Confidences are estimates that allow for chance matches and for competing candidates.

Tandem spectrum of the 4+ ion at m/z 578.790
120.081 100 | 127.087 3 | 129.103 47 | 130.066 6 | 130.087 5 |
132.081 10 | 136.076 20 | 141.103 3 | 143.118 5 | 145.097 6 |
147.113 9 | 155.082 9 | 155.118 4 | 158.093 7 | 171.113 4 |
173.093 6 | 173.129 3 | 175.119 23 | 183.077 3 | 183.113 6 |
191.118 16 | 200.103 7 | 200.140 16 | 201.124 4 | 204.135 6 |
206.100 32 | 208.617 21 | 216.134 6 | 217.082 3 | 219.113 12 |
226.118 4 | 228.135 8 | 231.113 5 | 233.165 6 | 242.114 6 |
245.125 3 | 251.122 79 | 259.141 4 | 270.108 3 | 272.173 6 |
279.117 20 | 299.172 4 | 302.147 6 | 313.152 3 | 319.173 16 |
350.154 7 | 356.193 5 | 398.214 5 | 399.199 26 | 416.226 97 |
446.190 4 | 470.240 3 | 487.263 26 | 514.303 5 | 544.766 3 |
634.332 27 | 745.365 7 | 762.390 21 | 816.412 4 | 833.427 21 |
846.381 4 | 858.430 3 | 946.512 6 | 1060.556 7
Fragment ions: 175.119 y(1) +R, 319.173 y(3) +GS, 416.226 y(4) +P, 208.617 y(4) 2+, 487.263 y(5) +A, 634.332 y(6) +F, 762.390 y(7) +Q, 833.427 y(8) +A, 946.512 y(9) +I, 1060.556 y(10) +N, 279.117 b(2) +MF, 350.154 b(3) +A, 158.093 y(1)-NH3, 245.125 y(2)-NH3, 302.147 y(3)-NH3, 398.214 y(4)-H2O, 399.199 y(4)-NH3, 200.103 y(4)-NH3 2+, 470.240 y(5)-NH3, 745.365 y(7)-NH3, 251.122 a(2), 127.087 int PG-CO, 145.097 int AT-CO, 155.082 int PG, 173.093 int AT, 191.118 int FA-CO, 200.140 int NI-CO, 216.134 int SK, 217.082 int TD, 219.113 int FA, 226.118 int APG, 228.135 int NI, 242.114 int PGS, 299.172 int NIA, 313.152 int APGS, 446.190 int DSKD, 120.081 imm. F
Candidate sequences: {"MFATDSKDDLKNIAQFAPGSR": "99%"}
Mods: none; Elemental formula: C100H158N28O33S; Theoretical neutral mass: 2311.1267 Da; Intensity explained: 75%; Backbone bonds with an ion: 11 of 20; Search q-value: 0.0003; Source protein: ornithine decarboxylase (TDE_1109, Q73NP3); Organism: Treponema denticola; Precursor neutral mass: 2311.131 Da

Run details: The analysed material came from Treponema denticola ATCC 35405. The sample: strain: ATCC 35405. Digestion was done with trypsin. Run on Q Exactive, fragmented with HCD.